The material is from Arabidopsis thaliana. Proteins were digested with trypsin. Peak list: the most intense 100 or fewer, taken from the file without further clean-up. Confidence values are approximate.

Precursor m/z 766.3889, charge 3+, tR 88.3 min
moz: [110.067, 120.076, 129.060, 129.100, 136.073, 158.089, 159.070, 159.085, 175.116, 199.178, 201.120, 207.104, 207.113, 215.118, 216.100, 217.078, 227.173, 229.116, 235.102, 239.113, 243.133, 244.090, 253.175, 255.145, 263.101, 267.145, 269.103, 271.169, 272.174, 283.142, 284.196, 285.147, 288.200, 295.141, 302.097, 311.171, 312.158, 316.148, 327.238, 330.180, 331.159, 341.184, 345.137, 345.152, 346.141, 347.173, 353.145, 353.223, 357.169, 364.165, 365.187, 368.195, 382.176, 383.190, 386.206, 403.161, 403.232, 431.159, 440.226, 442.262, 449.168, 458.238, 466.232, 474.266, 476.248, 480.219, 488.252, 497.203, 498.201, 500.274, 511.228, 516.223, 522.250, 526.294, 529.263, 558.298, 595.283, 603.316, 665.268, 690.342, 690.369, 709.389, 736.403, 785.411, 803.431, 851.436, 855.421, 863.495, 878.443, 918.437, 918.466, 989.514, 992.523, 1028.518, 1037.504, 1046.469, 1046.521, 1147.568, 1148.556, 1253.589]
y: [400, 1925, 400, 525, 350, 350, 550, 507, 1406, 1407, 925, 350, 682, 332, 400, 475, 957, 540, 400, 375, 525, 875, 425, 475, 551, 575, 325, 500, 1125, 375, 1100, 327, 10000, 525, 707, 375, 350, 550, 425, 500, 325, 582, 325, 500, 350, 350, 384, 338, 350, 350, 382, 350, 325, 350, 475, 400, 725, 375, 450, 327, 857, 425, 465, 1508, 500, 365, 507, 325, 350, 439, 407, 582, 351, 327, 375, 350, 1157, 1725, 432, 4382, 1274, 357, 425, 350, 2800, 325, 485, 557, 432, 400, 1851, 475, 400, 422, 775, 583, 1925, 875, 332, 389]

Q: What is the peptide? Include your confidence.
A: LLGASFFDADLTGADLSEADLR - high

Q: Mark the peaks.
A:
y1: 175.116
a2: 199.178
int. GAS: 216.100
b2: 227.173
b3: 284.196
y2: 288.200
int. DAD: 302.097
int. SFF-H2O: 364.165
int. SFF: 382.176
y3-NH3: 386.206
y3: 403.232
b5: 442.262
int. FDAD: 449.168
y4: 474.266
int. SFFD: 497.203
y5: 603.316
y6: 690.342
b7: 736.403
y7-H2O: 785.411
y7: 803.431
b8: 851.436
y8: 918.466
y10-H2O: 1028.518
b10: 1037.504
y10: 1046.521
y11: 1147.568

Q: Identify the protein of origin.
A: Thylakoid lumenal 15 kDa protein 1, chloroplastic (At2g44920, O22160), residues 128 to 149; the same sequence is also encoded elsewhere (other genes: 1).

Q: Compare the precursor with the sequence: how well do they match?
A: Theory gives m/z 766.3814; the error is then +9.8 ppm.